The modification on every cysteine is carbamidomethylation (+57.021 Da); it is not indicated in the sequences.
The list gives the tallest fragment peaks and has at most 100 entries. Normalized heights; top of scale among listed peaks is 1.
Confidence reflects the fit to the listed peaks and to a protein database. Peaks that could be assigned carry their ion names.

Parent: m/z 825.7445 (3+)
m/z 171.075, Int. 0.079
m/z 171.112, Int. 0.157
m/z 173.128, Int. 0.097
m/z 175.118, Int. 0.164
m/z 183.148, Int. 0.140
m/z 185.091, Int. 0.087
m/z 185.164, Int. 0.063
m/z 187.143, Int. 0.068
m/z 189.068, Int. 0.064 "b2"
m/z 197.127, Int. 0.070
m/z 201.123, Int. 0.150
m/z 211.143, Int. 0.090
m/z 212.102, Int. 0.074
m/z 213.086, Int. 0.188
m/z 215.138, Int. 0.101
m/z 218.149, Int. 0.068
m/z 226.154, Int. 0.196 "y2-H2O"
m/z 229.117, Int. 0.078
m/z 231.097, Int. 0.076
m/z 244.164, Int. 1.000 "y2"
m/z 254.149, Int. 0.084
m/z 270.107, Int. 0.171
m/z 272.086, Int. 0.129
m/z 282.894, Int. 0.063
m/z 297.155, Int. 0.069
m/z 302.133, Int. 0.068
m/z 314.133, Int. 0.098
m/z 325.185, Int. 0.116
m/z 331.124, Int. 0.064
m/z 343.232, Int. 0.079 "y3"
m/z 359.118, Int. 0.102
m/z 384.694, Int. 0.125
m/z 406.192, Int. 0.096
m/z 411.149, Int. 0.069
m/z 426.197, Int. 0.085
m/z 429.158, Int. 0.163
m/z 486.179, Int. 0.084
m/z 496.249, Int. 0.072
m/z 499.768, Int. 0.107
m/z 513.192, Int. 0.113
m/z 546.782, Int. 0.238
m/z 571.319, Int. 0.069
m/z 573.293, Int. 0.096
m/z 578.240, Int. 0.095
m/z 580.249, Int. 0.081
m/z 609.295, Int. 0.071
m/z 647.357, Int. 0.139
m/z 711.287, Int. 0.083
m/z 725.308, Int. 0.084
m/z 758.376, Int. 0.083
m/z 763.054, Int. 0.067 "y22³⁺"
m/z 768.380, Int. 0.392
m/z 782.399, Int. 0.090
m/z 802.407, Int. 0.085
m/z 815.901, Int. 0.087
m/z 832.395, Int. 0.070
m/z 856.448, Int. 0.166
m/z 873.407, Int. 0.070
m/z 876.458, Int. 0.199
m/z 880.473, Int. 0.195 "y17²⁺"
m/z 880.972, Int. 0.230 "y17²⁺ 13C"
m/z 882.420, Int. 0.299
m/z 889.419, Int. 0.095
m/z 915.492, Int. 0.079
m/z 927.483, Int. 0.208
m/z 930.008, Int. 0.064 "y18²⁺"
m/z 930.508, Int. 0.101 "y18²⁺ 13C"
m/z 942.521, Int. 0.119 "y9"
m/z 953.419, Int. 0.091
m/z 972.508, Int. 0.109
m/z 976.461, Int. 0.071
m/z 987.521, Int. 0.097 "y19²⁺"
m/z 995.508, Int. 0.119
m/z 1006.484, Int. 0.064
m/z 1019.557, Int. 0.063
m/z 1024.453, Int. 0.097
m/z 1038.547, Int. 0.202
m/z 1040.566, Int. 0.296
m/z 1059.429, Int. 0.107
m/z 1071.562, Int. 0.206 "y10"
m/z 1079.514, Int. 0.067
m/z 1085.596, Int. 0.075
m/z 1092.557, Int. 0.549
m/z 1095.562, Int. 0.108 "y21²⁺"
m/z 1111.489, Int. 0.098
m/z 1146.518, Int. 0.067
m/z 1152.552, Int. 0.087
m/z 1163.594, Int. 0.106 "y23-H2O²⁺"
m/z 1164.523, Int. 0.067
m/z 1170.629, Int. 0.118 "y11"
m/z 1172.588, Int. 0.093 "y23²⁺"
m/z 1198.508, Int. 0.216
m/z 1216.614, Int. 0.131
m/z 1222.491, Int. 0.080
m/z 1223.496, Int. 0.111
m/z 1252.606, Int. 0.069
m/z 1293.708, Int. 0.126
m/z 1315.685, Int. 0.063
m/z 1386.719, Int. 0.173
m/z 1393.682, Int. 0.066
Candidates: {"MGPDTDVSLSSSKVEGDLNVTVPK": 0.90}
Formula: C104H175N27O40S
Monoisotopic mass: 2474.2210 Da
Intensity explained: 23%
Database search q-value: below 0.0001
Neutral mass: 2474.212 Da
Order taken from the database: D4-T5, S8-K13, G16-T21, P23-K24

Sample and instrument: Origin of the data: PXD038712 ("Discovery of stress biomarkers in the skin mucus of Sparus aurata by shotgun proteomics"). Taxonomy: Sparus aurata. Conditions of this sample: material: skin mucus; treatment: hypoxia. The peptides result from digestion with trypsin. The instrument was Q Exactive.